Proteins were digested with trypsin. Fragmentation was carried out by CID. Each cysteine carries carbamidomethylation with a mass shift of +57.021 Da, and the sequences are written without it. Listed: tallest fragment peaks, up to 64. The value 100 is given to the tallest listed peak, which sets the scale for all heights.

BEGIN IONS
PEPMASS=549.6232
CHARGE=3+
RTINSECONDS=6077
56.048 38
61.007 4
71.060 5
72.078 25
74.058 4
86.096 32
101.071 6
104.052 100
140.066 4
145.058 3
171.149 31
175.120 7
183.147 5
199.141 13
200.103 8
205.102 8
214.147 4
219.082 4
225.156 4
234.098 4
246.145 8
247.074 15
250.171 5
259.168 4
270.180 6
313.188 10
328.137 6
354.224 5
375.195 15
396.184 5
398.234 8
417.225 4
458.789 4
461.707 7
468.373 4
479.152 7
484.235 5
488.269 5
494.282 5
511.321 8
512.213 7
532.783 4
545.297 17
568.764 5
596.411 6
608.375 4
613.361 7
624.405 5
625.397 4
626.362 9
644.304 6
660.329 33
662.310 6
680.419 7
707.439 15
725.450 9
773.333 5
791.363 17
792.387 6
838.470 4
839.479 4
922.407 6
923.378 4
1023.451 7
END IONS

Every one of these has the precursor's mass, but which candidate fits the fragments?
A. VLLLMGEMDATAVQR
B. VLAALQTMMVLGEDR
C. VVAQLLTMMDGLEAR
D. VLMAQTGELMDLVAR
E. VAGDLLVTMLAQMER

C

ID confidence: 99%
Fragment assignments: 175.120 (y1), 375.195 (y3), 545.297 (y5), 660.329 (y6), 791.363 (y7), 396.184 (y7(2+)), 922.407 (y8), 461.707 (y8(2+)), 1023.451 (y9), 568.764 (y10(2+)), 199.141 (b2), 270.180 (b3), 398.234 (b4), 511.321 (b5), 624.405 (b6), 725.450 (b7), 707.439 (b7-H2O), 838.470 (b8-H2O), 839.479 (b8-NH3), 171.149 (a2), 596.411 (a6), 200.103 (int AQ), 247.074 (int MD), 72.078 (immonium V), 74.058 (immonium T), 86.096 (immonium L/I), 101.071 (immonium Q), 104.052 (immonium M)